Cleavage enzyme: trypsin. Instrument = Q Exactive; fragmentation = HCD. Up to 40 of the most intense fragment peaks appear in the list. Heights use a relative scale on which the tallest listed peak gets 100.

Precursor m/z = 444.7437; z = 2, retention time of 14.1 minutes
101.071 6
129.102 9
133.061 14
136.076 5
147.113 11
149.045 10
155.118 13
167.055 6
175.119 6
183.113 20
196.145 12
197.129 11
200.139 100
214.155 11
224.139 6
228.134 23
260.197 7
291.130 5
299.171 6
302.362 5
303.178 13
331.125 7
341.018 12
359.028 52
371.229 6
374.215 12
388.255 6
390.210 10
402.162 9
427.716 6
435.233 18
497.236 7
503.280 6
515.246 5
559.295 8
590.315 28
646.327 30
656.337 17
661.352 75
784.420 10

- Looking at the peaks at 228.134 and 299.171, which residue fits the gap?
  Observed 71.037, residue mass 71.037, matched to alanine (A).

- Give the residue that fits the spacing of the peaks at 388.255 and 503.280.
  Spacing 115.025 -> aspartate (D), residue mass 115.027.

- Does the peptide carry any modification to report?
  Nope.

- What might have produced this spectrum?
    NLASDQLK, probability 99%

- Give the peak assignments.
  147.113 (y1), 260.197 (y2), 388.255 (y3), 503.280 (y4), 590.315 (y5), 661.352 (y6), 228.134 (b2), 299.171 (b3), 129.102 (y1-H2O), 371.229 (y3-NH3), 200.139 (a2), 331.125 (int SDQ), 402.162 (int ASDQ), 101.071 (imm. Q)

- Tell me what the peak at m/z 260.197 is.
  The ion observed at m/z 260.197 is y2. It represents the last 2 residues (LK), charge 1+.